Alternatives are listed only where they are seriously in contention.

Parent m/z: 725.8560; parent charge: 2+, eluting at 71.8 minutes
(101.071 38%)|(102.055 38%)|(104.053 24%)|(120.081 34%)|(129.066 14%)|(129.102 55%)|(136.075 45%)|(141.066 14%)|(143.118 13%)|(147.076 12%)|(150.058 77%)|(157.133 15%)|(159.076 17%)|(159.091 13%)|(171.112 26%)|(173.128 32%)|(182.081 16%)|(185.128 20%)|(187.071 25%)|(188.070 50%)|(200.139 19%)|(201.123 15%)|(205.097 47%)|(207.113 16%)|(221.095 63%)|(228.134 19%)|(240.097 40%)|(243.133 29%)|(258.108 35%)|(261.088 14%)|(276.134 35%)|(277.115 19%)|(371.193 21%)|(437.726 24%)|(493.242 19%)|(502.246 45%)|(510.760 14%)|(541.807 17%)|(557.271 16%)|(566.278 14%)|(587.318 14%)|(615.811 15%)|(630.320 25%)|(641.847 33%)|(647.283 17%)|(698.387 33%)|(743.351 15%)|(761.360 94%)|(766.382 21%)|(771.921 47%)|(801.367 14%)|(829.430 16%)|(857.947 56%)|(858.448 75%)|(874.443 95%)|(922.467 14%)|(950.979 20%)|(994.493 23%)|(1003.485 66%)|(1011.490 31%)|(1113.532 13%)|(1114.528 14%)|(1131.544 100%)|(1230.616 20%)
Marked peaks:
150.058: y1
221.095: y2
200.139: b2
630.320: b7
761.360: b8
874.443: b9
437.726: b9++
1003.485: b10
502.246: b10++
1131.544: b11
566.278: b11++
1230.616: b12
615.811: b12++
743.351: b8-H2O
493.242: b10-H2O++
1113.532: b11-H2O
557.271: b11-H2O++
371.193: internal-LEQ
101.071: immonium Q
102.055: immonium E
104.053: immonium M
1114.528: b11-H2O isotope
Proposed peptide: KANTGSAMLEQVAM - firm
Monoisotopic mass: 1449.6956 Da
Precursor mass error: +1.3 ppm
Bonds covered: 8 of 13
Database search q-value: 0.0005
Taxon: Homo sapiens

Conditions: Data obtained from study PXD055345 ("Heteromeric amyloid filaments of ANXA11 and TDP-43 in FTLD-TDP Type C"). organism=Homo sapiens. Sample conditions: material: prefrontal cortex, sarkosyl-insoluble filament extract; clinical group: FTLD-TDP type C; extract: sarkosyl-insoluble, chymotrypsin digest; fraction: 2. Proteolysis was carried out with chymotrypsin. MS instrument: Q Exactive Plus | fragmentation: HCD.